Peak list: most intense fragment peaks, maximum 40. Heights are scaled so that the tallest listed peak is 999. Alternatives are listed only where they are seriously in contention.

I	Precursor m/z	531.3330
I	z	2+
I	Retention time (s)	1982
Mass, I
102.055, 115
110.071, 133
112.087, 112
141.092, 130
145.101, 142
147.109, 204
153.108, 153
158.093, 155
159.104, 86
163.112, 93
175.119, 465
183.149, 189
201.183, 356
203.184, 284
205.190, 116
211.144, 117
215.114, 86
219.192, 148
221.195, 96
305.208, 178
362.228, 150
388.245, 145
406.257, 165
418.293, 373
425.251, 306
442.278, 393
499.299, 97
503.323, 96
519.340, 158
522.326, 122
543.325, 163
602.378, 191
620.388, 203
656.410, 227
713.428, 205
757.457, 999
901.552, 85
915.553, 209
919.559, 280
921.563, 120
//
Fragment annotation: [(175.12, "y1 +R"), (442.28, "y4 +PLG"), (543.33, "y5 +T"), (656.41, "y6 +L"), (406.26, "b1 +(+304.21)-T"), (519.34, "b2 +L"), (620.39, "b3 +T"), (158.09, "y1-NH3"), (215.11, "y2-NH3"), (425.25, "y4-NH3"), (602.38, "b3-H2O"), (522.33, "parent-H2O(2+)"), (112.09, "immonium R-NH3")]
Likeliest peptide: (+304.21)-TLTPLGR
Match confidence: 0.95
Other possibilities: none
Modified residues: an iTRAQ 8-plex tag on the N-terminus
Calculated monoisotopic mass: 1060.6547 Da
Error: -3.1 ppm
Share of listed intensity explained: 34%
Cleavages seen: 4 of 6
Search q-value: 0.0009
From protein: Serine/threonine-protein phosphatase PGAM5, mitochondrial (PGAM5, A0A452F7T9)
Position in protein: 119-125
Precursor neutral mass: 1060.651 Da
Order not shown by the fragments: P4-G6

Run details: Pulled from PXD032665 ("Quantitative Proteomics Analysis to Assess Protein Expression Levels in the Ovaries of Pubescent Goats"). The sample derives from Capra hircus. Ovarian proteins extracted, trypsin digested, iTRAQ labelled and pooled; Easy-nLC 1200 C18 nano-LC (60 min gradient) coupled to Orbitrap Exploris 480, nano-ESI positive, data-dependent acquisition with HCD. Sample details: strain: Anhui white goat; material: ovary; itraq mix: prepubertal and pubertal ovaries. The digestion used trypsin.